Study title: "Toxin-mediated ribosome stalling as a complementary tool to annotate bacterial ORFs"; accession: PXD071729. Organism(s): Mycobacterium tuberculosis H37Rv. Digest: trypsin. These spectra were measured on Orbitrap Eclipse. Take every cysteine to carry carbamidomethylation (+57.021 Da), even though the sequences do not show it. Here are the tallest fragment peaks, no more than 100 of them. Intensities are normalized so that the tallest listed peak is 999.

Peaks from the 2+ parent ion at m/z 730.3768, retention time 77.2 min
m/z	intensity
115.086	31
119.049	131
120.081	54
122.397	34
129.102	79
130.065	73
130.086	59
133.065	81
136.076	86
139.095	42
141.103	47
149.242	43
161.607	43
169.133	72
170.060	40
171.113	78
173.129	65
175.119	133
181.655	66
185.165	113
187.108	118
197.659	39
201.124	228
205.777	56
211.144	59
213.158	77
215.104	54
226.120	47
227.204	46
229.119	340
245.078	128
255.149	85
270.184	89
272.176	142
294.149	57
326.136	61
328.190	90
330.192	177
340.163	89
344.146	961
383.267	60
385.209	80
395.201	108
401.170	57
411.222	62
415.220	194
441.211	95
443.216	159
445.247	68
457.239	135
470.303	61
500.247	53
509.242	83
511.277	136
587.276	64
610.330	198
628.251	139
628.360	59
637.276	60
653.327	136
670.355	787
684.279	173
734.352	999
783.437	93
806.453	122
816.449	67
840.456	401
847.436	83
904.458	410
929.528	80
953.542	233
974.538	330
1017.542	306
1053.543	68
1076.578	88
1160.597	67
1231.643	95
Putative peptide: VEDVLGLPQNTM(ox)K
Match confidence: confident
Alternative assignments: none in contention
Mods: oxidation on M12
Elemental formula: C62H106N16O22S
Theoretical neutral mass: 1458.7388 Da
Error: +0.1 ppm
Cleavages seen: 9 of 12
Protein match: Malate synthase G (glcB, P9WK17)
Protein positions: 416-428
Organism: Mycobacterium tuberculosis
Residues the ladder does not order: V1-E2, P8-Q9, M12-K13
Peak annotations: 294.149 y2 +M(ox)K, 395.201 y3 +T, 509.242 y4 +N, 734.352 y6 +PQ, 847.436 y7 +L, 904.458 y8 +G, 1017.542 y9 +L, 1231.643 y11 +DV, 229.119 b2 +VE, 344.146 b3 +D, 443.216 b4 +V, 129.102 y1-H2O, 130.086 y1-NH3, 670.355 y6-CH4SO, 783.437 y7-CH4SO, 415.220 y7-H2O 2+, 840.456 y8-CH4SO, 953.542 y9-CH4SO, 326.136 b3-H2O, 201.124 a2, 270.184 internal VLG, 328.190 internal DVL, 340.163 internal PQN, 383.267 internal VLGL, 385.209 internal DVLG, 441.211 internal PQNT